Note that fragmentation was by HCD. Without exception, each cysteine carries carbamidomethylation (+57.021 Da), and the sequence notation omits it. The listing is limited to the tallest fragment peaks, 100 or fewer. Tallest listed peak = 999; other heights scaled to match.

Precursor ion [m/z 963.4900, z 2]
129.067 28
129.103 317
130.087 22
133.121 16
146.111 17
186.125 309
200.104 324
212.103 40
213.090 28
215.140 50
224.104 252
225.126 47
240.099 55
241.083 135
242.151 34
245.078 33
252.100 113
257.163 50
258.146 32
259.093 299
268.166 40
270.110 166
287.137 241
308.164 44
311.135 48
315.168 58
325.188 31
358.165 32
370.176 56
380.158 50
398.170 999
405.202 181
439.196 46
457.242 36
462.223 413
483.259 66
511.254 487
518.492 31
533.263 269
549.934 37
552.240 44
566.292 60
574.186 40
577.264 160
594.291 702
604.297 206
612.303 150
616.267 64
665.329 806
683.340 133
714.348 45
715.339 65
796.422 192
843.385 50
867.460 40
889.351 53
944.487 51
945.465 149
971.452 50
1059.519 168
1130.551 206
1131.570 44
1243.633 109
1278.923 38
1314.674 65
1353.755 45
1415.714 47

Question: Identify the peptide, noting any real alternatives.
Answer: [-17.0265]-QSAQLTALAAQQQAAGKEE
Probability: 0.99

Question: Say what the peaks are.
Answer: y3 +KEE (405.202); y4 +G (462.223); y5 +A (533.263); y6 +A (604.297); y10 (1059.519); y11 +A (1130.551); y12 +L (1243.633); y13 +A (1314.674); y14 +T (1415.714); b3 +[-17.0265]-QSA (270.110); b4 +Q (398.170); b5 +L (511.254); b6 +T (612.303); b7 +A (683.340); b8 +L (796.422); b9 +A (867.460); y2-H2O (259.093); y7-H2O (714.348); y8-NH3 (843.385); y9-NH3 (971.452); b3-H2O (252.100); b4-H2O (380.158); b6-H2O (594.291); b7-H2O (665.329); a4 (370.176); a5 (483.259); internal AG (129.067); internal GK (186.125); internal AQ (200.104); internal LT (215.140); internal QL (242.151); internal AGK (257.163); internal KE (258.146); internal SAQ (287.137); internal GKE (315.168)

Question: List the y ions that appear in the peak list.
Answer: y3, y4, y5, y6, y10, y11, y12, y13 and y14.

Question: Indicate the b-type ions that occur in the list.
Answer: b3, b4, b5, b6, b7, b8 and b9.

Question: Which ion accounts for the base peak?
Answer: m/z: 398.170 | Ion: b4 | Description: the first 4 residues (QSAQ), charge 1+